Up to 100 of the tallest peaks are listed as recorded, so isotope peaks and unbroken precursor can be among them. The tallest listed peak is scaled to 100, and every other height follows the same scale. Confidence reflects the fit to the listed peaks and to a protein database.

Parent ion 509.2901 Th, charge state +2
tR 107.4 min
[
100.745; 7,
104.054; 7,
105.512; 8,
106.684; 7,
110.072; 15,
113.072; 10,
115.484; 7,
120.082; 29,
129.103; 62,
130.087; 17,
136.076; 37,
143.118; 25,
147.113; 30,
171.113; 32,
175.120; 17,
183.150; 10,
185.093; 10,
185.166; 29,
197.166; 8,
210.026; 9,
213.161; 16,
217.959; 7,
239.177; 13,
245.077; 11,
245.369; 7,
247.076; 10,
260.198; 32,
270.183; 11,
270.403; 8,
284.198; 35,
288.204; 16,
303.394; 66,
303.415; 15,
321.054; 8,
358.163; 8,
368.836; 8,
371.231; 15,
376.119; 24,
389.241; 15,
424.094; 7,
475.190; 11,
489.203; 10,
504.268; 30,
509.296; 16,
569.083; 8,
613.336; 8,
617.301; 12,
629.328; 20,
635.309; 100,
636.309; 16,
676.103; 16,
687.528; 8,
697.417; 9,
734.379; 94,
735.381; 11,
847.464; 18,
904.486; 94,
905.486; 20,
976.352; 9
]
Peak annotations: y1 +K = 147.113; y2 +L = 260.198; y3 +E = 389.241; y4 +D = 504.268; y5 +M = 635.309; y6 +V = 734.379; y7 +L = 847.464; y8 +G = 904.486; b2 +LG = 171.113; b3 +L = 284.198; y1-H2O = 129.103; y1-NH3 = 130.087; y3-H2O = 371.231; y5-H2O = 617.301; a2 = 143.118; LV-CO internal = 185.166; LV internal = 213.161; DE internal = 245.077; MD internal = 247.076; GLV internal = 270.183; DEL internal = 358.163; MDE internal = 376.119; VMDE internal = 475.190; MDEL internal = 489.203; immonium M = 104.054; y5 iso1 = 636.309; y6 iso1 = 735.381; y8 iso1 = 905.486
Suggested sequence: LGLVMDELK
Confidence: 0.99
Molecular formula: C45H80N10O14S
Theoretical neutral mass: 1016.5576 Da
Share of listed intensity explained: 65%
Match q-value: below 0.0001

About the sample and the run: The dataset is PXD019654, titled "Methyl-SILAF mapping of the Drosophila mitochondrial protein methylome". Taxon: Drosophila melanogaster. Proteolysis: trypsin. Fragmentation | HCD.